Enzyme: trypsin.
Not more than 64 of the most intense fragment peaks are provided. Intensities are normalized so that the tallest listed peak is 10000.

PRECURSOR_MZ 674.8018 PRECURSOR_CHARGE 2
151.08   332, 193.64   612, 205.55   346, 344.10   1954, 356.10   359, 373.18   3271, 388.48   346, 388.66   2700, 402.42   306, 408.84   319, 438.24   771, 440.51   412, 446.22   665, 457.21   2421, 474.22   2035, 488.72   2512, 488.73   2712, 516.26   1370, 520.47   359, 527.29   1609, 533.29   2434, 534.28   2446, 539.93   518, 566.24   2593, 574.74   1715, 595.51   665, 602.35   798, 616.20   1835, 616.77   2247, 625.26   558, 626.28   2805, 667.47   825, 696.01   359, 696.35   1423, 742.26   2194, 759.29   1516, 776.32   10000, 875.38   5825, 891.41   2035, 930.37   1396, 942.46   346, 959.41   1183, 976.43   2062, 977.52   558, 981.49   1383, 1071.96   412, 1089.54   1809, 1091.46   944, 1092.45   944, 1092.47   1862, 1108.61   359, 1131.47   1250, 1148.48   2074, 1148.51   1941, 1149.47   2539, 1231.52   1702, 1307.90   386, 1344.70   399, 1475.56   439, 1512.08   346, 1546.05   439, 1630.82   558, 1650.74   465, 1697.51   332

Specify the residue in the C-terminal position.
Arginine, symbol R.

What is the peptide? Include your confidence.
VTGDTVY[Phospho]NMLR
Estimated confidence: secure
Alternatives: none

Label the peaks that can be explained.
y4 533.29 | y5 776.32 | y5^2+ 388.66 | y6 875.38 | y7 976.43 | y7^2+ 488.72 | y8 1091.46 | y9 1148.48 | y9^2+ 574.74 | y10^2+ 625.26 | b5 474.22 | y4-NH3 516.26 | y5-NH3 759.29 | y7-NH3 959.41 | y9-NH3 1131.47 | y10-H2O 1231.52

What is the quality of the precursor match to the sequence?
The expected m/z is 674.8020, making the error -0.3 ppm.